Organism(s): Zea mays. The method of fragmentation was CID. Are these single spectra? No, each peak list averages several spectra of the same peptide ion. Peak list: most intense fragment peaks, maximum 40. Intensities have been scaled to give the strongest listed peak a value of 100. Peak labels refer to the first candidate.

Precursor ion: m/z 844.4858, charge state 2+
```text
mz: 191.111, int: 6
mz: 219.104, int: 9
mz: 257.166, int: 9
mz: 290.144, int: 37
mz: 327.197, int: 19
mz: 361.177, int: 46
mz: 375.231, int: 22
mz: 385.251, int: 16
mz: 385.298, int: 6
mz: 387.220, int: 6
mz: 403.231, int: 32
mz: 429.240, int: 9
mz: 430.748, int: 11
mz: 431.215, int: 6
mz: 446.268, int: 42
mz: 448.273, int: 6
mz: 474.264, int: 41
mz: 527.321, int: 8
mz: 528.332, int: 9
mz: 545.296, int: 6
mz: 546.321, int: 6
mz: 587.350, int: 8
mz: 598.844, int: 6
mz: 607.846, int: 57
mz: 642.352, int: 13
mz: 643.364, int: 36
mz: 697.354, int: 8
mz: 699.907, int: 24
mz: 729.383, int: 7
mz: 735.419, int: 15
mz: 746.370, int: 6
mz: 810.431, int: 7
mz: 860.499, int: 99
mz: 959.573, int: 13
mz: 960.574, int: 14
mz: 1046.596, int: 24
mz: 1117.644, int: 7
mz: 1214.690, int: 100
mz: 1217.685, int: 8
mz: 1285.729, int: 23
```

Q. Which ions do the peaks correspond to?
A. 385.251 [y3], 527.321 [y5], 860.499 [y8], 430.748 [y8^2+], 959.573 [y9], 1046.596 [y10], 1117.644 [y11], 1214.690 [y12], 607.846 [y12^2+], 1285.729 [y13], 643.364 [y13^2+], 699.907 [y14^2+], 735.419 [y15^2+], 290.144 [b3], 403.231 [b4], 474.264 [b5], 642.352 [b7], 729.383 [b8], 598.844 [y12-18^2+], 810.431 [b9-18], 191.111 [a2], 375.231 [a4], 446.268 [a5], 327.197 [int. AALA], 960.574 [y9 iso1]

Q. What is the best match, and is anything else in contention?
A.
#1 FAALAPASVPVHAAPLR (prob. 99%)

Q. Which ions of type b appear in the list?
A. b3, b4, b5, b7 and b8.

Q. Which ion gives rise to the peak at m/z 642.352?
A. The peak at m/z 642.352 belongs to b7, i.e. the first 7 residues (FAALAPA), charge 1+.